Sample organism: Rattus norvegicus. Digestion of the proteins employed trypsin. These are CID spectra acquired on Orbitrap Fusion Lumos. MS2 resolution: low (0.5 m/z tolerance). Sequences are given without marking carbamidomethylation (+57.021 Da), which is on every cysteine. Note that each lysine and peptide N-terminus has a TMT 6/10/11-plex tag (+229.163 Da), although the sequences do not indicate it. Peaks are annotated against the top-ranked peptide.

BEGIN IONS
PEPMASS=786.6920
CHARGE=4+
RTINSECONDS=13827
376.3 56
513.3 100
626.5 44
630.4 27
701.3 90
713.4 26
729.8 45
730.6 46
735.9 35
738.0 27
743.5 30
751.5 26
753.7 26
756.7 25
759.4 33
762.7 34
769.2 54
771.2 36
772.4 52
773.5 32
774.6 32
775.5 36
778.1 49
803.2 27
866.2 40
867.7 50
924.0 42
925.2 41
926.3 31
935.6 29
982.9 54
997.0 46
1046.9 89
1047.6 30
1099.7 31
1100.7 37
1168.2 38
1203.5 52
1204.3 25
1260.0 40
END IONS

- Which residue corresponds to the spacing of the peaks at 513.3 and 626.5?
  Gap: 113.2 | Match: leucine or isoleucine (L/I) | Residue mass: 113.1

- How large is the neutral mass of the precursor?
  Applying (m/z − 1.00728) × 4 yields 3142.739 Da.

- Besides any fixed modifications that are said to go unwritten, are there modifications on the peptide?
  The answer is no.

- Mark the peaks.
  376.3 is y1, 513.3 is y2, 626.5 is y3, 701.3 is y14^3 or b8^2, 729.8 is b9^2, 803.2 is b10^2, 867.7 is b11^2, 982.9 is b13^2, 1046.9 is b14^2, 1203.5 is b17^2, 1260.0 is b18^2

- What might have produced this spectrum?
  TIEEVIEKGFEDDQIEALLHK - almost certain, 99%

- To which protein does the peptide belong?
  Presequence protease, mitochondrial (Pitrm1, A0A0G2K6D5), residues 410 to 430.